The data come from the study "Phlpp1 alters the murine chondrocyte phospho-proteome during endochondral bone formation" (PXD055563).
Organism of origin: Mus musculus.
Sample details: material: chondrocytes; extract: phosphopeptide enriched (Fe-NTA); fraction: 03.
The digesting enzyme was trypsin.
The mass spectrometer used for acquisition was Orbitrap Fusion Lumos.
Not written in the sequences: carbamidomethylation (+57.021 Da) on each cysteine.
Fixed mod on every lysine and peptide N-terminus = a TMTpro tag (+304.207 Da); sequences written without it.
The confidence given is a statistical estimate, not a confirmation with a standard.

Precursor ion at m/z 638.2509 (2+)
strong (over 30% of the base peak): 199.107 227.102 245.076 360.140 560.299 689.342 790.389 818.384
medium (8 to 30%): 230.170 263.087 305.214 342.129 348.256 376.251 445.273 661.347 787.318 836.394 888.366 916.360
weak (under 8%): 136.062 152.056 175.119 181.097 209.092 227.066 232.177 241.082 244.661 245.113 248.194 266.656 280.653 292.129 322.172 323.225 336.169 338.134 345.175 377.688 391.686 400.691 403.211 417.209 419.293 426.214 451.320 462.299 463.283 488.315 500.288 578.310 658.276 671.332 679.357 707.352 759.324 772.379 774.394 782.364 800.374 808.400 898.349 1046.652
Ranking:
  AS[+79.9663]DEEPED (confident, 99%)
PTMs: phosphorylation on S2
Share of listed intensity explained: 76%
Bond coverage: 5 of 7
Organism: Mus musculus
Neutral mass: 1274.487 Da
Fragment annotation:
263.087: y2
360.140: y3
376.251: b1
658.276: b3
787.318: b4
916.360: b5
245.076: y2-H2O
342.129: y3-H2O
445.273: b2-H3PO4
560.299: b3-H3PO4
689.342: b4-H3PO4
818.384: b5-H3PO4
898.349: b5-H2O
348.256: a1
759.324: a4
888.366: a5
199.107: internal-EP-CO
209.092: internal-EP-H2O
227.102: internal-EP
305.214: tag ion